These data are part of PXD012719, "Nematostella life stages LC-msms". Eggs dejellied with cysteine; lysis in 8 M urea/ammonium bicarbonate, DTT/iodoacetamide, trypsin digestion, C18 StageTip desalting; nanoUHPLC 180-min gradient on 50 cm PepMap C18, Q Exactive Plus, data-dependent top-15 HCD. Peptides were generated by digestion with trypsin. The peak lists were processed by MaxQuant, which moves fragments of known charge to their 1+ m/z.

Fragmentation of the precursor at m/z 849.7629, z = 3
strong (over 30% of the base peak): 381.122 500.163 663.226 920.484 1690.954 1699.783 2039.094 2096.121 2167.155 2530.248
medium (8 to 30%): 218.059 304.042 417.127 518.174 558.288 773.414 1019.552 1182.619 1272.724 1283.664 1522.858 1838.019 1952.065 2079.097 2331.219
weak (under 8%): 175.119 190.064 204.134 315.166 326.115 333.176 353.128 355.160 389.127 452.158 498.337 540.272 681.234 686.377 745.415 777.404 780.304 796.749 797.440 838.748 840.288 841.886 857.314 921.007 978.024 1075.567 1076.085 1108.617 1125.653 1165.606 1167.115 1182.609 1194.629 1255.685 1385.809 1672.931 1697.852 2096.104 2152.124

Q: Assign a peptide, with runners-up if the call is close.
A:
1. C[Carbamidomethyl]GYAGSNFPAHIFPSMVGRPIIR [confident]

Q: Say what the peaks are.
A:
175.119	y1
190.064	a2
218.059	b2
353.128	a3
381.122	b3
452.158	b4
498.337	y4
840.288	b8-NH3
857.314	b8
1075.567	y20-NH3++
1108.617	y10-NH3
1125.653	y10
1165.606	y21++
1255.685	y11-NH3
1272.724	y11
1385.809	y12
1522.858	y13
1672.931	y15-H2O
1690.954	y15
1838.019	y16
1952.065	y17
2039.094	y18
2079.097	y19-NH3
2096.121	y19
2167.155	y20

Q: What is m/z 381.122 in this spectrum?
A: m/z 381.122 is assigned as b3, that is, the first 3 residues (CGY), charge 1+.

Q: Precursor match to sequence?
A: The error is -0.2 ppm relative to the theoretical m/z of 849.7631.

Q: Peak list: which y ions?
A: y1, y4, y10, y11, y12, y13, y15, y16, y17, y18, y19, y20 and y21.